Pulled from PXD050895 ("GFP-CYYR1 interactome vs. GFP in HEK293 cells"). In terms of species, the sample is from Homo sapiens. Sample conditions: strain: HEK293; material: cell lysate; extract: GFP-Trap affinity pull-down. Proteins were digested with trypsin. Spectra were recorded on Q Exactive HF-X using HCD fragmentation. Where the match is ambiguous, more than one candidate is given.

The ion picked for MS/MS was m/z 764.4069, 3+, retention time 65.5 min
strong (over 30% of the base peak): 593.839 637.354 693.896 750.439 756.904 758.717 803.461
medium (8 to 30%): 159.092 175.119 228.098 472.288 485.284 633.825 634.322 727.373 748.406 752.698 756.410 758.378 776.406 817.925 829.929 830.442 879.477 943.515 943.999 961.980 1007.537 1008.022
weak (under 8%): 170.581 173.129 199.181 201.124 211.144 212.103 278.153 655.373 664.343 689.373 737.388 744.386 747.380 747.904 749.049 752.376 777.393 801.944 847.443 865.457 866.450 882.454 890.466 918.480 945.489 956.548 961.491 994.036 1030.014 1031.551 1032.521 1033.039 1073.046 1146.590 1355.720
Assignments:
mz,ion
159.092,Imm-W
278.153,y2+
655.373,b11++
727.373,y11++
748.406,b12++
829.929,b13++
879.477,b14++
943.515,b15++
1007.537,b16++
1073.046,b17++
Peptide matches:
1. DVIRRPTFVPQWYVQQMK 90%
Calculated mass: 2290.2045 Da | Matched intensity: 13% | Backbone bonds with an ion: 8 of 17 | Organism: Homo sapiens | Order not shown by the fragments: D1-T7, F8-Q11